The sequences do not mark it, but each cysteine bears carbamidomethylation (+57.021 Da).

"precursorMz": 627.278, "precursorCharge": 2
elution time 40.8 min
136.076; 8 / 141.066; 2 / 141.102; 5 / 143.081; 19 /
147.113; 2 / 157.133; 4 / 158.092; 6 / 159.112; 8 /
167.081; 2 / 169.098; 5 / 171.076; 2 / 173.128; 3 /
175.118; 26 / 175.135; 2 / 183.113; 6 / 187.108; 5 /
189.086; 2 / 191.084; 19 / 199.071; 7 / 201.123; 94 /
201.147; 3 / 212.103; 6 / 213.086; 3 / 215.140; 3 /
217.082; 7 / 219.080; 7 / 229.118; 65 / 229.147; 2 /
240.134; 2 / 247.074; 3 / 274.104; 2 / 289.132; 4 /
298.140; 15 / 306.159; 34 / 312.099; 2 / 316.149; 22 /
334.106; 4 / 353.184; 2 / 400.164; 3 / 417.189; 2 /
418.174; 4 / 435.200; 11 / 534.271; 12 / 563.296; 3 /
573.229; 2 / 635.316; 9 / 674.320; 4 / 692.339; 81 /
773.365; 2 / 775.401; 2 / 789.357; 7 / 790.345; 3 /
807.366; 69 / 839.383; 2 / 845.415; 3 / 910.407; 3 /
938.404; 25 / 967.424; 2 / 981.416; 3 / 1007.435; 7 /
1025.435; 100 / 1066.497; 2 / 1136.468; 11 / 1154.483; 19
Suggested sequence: VESMN(+0.98)GTVEMR
Posterior probability: 0.99
PTMs: deamidation on N5 | Calculated mass: 1252.5428 Da | Intensity explained: 84% | Bonds covered: 10 of 10 | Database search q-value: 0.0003 | Source protein: ABC-type transporter, periplasmic component: HAAT family (Rmet_1862, Q1LM85) | Location: 349-359 | Organism: Cupriavidus metallidurans
Interpreted peaks: 175.118: y1, 306.159: y2, 435.200: y3, 534.271: y4, 635.316: y5, 692.339: y6, 807.366: y7, 938.404: y8, 1025.435: y9, 1154.483: y10, 229.118: b2, 316.149: b3, 158.092: y1-NH3, 289.132: y2-NH3, 417.189: y3-H2O, 418.174: y3-NH3, 789.357: y7-H2O, 790.345: y7-NH3, 1007.435: y9-H2O, 1136.468: y10-H2O, 298.140: b3-H2O, 201.123: a2, 189.086: internal ES-CO, 191.084: internal SM-CO, 199.071: internal ES-H2O, 217.082: internal ES, 219.080: internal SM, 247.074: internal MN(+0.98), 274.104: internal N(+0.98)GT, 334.106: internal SMN(+0.98)

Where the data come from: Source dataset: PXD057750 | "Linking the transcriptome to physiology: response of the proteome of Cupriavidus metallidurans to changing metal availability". Sample: Cupriavidus metallidurans CH34. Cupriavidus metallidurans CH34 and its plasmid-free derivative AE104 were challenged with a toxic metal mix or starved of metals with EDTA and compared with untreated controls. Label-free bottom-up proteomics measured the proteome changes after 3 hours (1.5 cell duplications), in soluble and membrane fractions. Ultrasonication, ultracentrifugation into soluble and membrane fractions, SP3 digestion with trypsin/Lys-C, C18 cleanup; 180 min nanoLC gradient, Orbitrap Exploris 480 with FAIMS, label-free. Conditions of this sample: medium: Tris-buffered mineral salt medium with sodium gluconate. The digest was prepared with trypsin. Measured on Orbitrap Exploris 480 (HCD).